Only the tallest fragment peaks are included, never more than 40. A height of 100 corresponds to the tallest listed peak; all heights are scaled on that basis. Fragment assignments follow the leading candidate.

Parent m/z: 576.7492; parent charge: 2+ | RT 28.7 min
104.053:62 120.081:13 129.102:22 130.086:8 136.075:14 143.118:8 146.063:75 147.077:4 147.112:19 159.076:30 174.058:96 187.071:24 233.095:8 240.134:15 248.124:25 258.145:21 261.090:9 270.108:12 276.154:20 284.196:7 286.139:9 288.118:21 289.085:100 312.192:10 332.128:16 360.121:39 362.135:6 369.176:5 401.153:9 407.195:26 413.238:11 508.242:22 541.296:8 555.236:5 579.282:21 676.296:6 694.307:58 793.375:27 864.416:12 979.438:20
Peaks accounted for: 104.053 Imm-M; 129.102 y1-H2O; 130.086 y1-NH3; 146.063 a1; 147.112 y1; 159.076 int. DA-CO; 174.058 b1; 187.071 int. DA; 233.095 int. TM; 258.145 y2-H2O; 261.090 a2; 270.108 int. DAT-H2O; 276.154 y2; 286.139 int. DAV; 288.118 int. DAT; 289.085 b2; 332.128 a3; 360.121 b3; 362.135 int. TME; 407.195 y3; 508.242 y4; 579.282 y5; 676.296 y6-H2O; 694.307 y6; 793.375 y7; 864.416 y8; 979.438 y9
Proposed peptide: [Acetyl]-MDAVDATMEK
Match probability: 0.99
Alternatives: none in contention
Elemental formula: C46H77N11O19S2
Theoretical neutral mass: 1151.4839 Da
Error: -0.0 ppm
Explained intensity: 85%
Source protein: Calcyphosin (CAPS, Q13938)
Species: Homo sapiens
Neutral mass: 1151.484 Da

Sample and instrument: Material from Homo sapiens was analysed. Experimental condition: run type: fraction series; material: post-mortem brain tissue; clinical group: dementia; fraction: ERLIC fraction 17. The experiment used HCD for fragmentation.